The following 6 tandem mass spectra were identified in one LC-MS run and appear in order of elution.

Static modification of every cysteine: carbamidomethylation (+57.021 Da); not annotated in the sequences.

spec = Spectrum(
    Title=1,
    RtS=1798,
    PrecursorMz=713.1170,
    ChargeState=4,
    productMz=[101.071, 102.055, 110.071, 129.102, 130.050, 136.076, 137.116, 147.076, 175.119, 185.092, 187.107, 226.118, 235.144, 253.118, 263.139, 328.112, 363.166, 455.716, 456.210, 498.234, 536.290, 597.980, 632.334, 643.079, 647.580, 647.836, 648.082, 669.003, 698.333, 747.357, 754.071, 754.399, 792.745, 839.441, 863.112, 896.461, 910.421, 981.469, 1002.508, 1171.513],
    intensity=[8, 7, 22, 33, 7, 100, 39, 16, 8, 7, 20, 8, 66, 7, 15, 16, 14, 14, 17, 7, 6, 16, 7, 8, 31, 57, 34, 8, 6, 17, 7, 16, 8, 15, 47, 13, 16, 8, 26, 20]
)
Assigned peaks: 175.119 is y1+ +R, 632.334 is y5+, 747.357 is y6+ +D, 910.421 is y7+ +Y, 455.716 is y7++, 981.469 is y8+ +A, 896.461 is y16++, 597.980 is y16+++, 1002.508 is y18++ +PN(deam), 754.071 is y20+++ +KK, 863.112 is y23+++ +PDD, 647.580 is y23++++, 263.139 is b2+ +YV, 235.144 is a2+, 328.112 is PDD internal, 456.210 is PDDK internal, 102.055 is immonium E, 136.076 is immonium Y, 647.836 is y23++++ 13C, 648.082 is y23++++ 13C2, 754.399 is y20+++ 13C
Suggested sequence: YVPDDKKPN(deam)GRKVVGDVAYDEAKER
ID confidence: 0.90

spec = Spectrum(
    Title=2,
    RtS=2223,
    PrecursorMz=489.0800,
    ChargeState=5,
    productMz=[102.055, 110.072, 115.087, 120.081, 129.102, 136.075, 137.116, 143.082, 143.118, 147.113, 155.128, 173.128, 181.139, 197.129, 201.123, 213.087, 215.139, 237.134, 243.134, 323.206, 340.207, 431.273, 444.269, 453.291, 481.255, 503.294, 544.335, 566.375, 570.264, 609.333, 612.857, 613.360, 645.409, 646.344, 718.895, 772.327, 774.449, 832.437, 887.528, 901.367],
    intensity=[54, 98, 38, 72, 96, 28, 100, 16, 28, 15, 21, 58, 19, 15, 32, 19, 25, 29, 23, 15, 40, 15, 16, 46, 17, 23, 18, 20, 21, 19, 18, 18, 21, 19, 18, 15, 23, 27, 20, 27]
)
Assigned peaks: 147.113 is y1+ +K, 431.273 is y3+ +RQ, 645.409 is y5+ +TL, 323.206 is y5++, 774.449 is y6+ +E, 887.528 is y7+ +I, 444.269 is y7++, 612.857 is y10++ +HSI, 718.895 is y12++ +PD, 143.082 is b2+ +AA, 503.294 is b9++, 609.333 is b11++ +PD, 481.255 is b13+++ +HS, 129.102 is y1-H2O+, 115.087 is a2+, 102.055 is immonium E, 110.072 is immonium H, 613.360 is y10++ 13C
Suggested sequence: AAKKHLEINPDHSIIETLRQK
ID confidence: 0.99

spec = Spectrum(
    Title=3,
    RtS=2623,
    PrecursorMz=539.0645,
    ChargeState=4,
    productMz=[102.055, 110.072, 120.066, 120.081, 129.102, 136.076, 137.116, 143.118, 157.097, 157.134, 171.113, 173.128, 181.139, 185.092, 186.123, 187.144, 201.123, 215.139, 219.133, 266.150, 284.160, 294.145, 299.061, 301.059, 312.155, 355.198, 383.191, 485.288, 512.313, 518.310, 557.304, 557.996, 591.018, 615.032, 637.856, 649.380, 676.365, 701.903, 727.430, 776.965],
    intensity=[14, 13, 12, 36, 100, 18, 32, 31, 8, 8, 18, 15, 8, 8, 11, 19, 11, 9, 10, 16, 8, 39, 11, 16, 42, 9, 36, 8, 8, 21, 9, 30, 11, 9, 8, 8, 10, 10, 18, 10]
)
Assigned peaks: 120.066 is y1+ +T, 219.133 is y2+ +V, 676.365 is y8+, 637.856 is y13++, 701.903 is y14++ +K, 557.996 is y17+++ +GVI, 591.018 is y18+++ +V, 312.155 is b3+ +(pyro)-QTV, 383.191 is b4+ +A, 102.055 is y1-H2O+, 201.123 is y2-H2O+, 294.145 is b3-H2O+, 185.092 is a2+, 284.160 is a3+, 355.198 is a4+
Suggested sequence: (pyro)-QTVAVGVIKNVEKKSGGAGKVT
ID confidence: 0.90

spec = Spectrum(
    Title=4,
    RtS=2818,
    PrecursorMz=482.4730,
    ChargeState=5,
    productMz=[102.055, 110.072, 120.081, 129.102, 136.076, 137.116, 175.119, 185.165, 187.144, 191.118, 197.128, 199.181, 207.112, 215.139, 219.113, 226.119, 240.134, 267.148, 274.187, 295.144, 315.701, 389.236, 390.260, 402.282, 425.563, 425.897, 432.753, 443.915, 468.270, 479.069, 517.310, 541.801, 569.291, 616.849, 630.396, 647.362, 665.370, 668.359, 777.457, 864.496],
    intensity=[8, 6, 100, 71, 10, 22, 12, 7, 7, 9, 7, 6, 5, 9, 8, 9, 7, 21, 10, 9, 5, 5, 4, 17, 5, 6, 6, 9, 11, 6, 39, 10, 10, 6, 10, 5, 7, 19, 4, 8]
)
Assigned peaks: 175.119 is y1+ +R, 274.187 is y2+ +V, 402.282 is y3+ +K, 517.310 is y4+ +D, 630.396 is y5+ +I, 315.701 is y5++, 777.457 is y6+ +F, 389.236 is y6++, 864.496 is y7+ +S, 432.753 is y7++, 468.270 is y8++ +A, 541.801 is y9++ +F, 240.134 is b2-H2O+, 102.055 is a1+, 479.069 is p-NH3^5, 187.144 is TL-CO internal, 191.118 is FA-CO internal, 197.128 is TL-H2O internal, 215.139 is TL internal, 219.113 is FA internal, 120.081 is immonium F
Suggested sequence: EKEQIKTLNNKFASFIDKVR
ID confidence: 0.90

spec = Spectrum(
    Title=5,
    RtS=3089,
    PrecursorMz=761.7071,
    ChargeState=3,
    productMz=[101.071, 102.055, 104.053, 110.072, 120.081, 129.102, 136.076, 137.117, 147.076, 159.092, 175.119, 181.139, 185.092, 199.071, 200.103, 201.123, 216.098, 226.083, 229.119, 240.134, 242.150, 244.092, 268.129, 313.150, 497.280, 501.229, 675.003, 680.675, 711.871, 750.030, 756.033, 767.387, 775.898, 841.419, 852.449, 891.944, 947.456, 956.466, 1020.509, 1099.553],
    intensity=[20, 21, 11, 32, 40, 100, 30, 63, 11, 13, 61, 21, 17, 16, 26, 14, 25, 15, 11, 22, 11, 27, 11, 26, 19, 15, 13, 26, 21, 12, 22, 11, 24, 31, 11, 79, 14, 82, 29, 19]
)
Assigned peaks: 175.119 is y1+ +R, 497.280 is y8++, 711.871 is y12++, 775.898 is y13++ +Q, 841.419 is y14++ +M, 891.944 is y15++ +T, 956.466 is y16++ +E, 1020.509 is y17++ +K, 680.675 is y17+++, 244.092 is b2+ +NE, 501.229 is b4+ +KE, 767.387 is y13-NH3++, 947.456 is y16-H2O++, 226.083 is b2-H2O+, 216.098 is a2+, 756.033 is p-NH3+++, 201.123 is SL internal, 229.119 is LD internal, 101.071 is immonium Q, 102.055 is immonium E, 104.053 is immonium M, 136.076 is immonium Y
Suggested sequence: NEKETMQSLNDRLASYLDR
ID confidence: 0.90

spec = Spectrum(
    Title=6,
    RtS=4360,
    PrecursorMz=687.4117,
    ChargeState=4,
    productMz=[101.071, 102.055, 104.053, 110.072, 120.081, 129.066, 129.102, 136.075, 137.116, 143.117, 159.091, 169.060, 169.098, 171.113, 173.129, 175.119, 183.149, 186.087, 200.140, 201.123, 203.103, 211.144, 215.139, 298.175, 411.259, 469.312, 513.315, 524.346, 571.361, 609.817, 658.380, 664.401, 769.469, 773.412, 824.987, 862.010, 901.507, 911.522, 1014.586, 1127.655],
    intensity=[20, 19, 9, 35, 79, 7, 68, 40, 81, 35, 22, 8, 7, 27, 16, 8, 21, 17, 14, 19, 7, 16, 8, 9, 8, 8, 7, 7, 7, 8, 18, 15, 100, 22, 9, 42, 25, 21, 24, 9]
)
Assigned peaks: 175.119 is y1+ +R, 571.361 is y5+, 658.380 is y6+ +S, 773.412 is y7+ +N(deam), 901.507 is y8+ +K, 1014.586 is y9+ +L, 664.401 is y12++ +SLL, 769.469 is y14++ +PL, 513.315 is y14+++, 862.010 is y16++ +GQ, 200.140 is b2+ +AK, 469.312 is b5+ +VAV, 911.522 is b11+, 824.987 is y15-NH3++, 298.175 is PLS internal, 411.259 is PLSL internal, 524.346 is PLSLL internal, 101.071 is immonium Q
Suggested sequence: AKVAVLGASGGIGQPLSLLLKN(deam)SPLVSR
ID confidence: 0.90

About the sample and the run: Species of origin: Homo sapiens. The study combines limited proteolysis with SILAC to find proteins whose conformation differs between the non-tumorigenic breast epithelial cell line MCF-10A and the breast cancer cell line MCF-7. Lysates from the two labelled cell lines were mixed and digested either with proteinase K then trypsin, or with trypsin alone. MCF-7 versus MCF-7 mixes served as a null control. Experimental condition: strain: MCF-7; material: cell lysate; method: SILAC, Q Exactive; silac pair: MCF-7 vs MCF-7 control. The technique used to fragment the peptides was HCD.